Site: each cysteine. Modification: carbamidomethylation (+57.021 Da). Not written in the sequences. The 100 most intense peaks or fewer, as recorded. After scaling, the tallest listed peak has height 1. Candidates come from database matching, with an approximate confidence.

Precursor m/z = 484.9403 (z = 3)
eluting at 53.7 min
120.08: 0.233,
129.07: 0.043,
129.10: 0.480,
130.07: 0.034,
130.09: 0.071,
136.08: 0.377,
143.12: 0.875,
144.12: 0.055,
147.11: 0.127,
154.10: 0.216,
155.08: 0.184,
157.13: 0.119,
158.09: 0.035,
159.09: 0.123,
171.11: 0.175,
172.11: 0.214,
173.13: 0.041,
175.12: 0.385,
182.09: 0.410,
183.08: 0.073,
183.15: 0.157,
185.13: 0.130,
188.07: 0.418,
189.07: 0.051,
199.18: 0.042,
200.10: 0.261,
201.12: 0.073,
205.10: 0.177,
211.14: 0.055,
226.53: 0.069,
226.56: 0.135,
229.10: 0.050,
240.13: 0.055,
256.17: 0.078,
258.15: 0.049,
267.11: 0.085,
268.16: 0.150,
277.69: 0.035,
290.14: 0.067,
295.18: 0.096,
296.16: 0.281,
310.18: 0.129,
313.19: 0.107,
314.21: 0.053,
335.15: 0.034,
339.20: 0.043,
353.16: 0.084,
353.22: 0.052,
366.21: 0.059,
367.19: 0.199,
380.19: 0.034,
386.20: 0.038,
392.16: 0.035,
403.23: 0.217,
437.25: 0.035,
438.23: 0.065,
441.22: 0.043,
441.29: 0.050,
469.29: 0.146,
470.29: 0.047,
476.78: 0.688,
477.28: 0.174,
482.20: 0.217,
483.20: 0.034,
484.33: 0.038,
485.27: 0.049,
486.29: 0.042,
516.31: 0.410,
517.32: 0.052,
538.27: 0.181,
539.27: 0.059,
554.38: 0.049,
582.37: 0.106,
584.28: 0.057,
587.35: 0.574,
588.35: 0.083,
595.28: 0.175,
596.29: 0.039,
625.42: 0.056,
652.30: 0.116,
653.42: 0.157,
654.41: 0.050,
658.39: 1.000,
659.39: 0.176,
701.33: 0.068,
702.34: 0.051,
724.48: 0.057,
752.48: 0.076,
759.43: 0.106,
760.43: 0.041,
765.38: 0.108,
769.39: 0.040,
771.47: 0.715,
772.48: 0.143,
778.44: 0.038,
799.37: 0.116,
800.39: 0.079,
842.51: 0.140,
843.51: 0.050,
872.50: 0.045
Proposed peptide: LRAGAIAVYPMYK (confidence 0.90)
Modifications: none
Formula: C68H109N17O16S
Theoretical neutral mass: 1451.7959 Da
Mass error: +2.2 ppm
Share of listed intensity explained: 16%
Bonds covered: 8 of 12
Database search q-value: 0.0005
Protein's organism: Fervidobacterium pennivorans
Ions assigned: 129.10 = y1-H2O, 136.08 = imm. Y, 538.27 = y4, 653.42 = b7, 469.29 = b5, 310.18 = y2, 147.11 = y1, 582.37 = b6, 800.39 = y6, 752.48 = b8, 130.09 = y1-NH3, 701.33 = y5, 539.27 = y4 M+1, 724.48 = a8, 625.42 = a7, 441.29 = a5, 554.38 = a6, 470.29 = b5 M+1, 441.22 = y3
Probable second peptide in the scan: QAIAALIDR, charge 2, m/z 485.79; its peaks: 175.12 = y1, 200.10 = b2, 290.14 = y2, 313.19 = b3, 403.23 = y3, 516.31 = y4, 587.35 = y5, 658.39 = y6, 771.47 = y7, 842.51 = y8

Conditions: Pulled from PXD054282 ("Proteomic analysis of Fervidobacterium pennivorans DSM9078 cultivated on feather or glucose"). Origin (species): Fervidobacterium pennivorans DSM 9078. Sample details: strain: DSM 9078; genome: CP003260. The peptides come from proteins digested with trypsin. Data were collected on Orbitrap Exploris 480.